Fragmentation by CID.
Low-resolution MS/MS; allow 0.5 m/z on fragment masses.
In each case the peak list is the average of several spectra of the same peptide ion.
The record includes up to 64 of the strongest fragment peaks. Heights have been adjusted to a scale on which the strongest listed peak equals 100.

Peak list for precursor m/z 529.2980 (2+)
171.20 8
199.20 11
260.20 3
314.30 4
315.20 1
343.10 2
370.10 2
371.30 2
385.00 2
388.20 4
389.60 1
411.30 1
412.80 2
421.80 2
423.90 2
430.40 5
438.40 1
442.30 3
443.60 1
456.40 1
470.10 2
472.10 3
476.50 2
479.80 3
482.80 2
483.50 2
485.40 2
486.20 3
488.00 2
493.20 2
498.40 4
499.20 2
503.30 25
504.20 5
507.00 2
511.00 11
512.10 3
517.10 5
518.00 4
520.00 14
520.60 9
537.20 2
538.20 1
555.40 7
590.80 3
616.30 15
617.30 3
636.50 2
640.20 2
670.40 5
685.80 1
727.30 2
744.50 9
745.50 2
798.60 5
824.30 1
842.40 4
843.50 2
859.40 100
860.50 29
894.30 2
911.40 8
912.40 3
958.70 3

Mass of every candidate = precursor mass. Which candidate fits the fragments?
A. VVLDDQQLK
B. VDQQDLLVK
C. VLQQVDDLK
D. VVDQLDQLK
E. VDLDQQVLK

VVDQLDQLK, listed as D. How many b and y ions match? 10 for A, 7 for B, 5 for C, 16 for D and 8 for E.

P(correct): 99%
Peak assignments:
171.20,a2
199.20,b2
260.20,y2
314.30,b3
371.30,y3-NH3
388.20,y3
430.40,y7^2
442.30,b4
479.80,y8^2
485.40,y4-H2O
503.30,y4
504.20,y4 iso1
520.00,prec-H2O^2
555.40,b5
616.30,y5
617.30,y5 iso1
670.40,b6
744.50,y6
745.50,y6 iso1
798.60,b7
842.40,y7-NH3
843.50,y7-NH3 iso1
859.40,y7
860.50,y7 iso1
911.40,b8
912.40,b8 iso1
958.70,y8